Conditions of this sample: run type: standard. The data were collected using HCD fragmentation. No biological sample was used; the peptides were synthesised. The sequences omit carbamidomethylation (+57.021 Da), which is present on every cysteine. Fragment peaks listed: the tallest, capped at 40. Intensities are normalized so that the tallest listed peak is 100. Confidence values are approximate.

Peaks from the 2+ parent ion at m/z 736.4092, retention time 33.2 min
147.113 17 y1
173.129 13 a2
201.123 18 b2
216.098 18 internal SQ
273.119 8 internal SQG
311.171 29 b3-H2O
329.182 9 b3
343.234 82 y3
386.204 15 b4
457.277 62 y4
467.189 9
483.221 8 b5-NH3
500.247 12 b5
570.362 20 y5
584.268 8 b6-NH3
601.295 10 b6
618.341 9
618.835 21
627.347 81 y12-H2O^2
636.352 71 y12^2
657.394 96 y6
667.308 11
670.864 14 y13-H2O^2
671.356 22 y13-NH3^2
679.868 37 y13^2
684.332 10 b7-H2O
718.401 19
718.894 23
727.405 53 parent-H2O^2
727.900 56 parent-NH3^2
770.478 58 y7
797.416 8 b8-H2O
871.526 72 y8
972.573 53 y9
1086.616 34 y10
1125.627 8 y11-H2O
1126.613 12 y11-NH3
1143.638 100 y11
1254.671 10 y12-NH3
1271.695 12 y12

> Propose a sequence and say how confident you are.
- LSQGNTTLSINPVK: 0.99

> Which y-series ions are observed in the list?
y1, y3, y4, y5, y6, y7, y8, y9, y10, y11, y12 and y13.

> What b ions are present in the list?
b2, b3, b4, b5 and b6.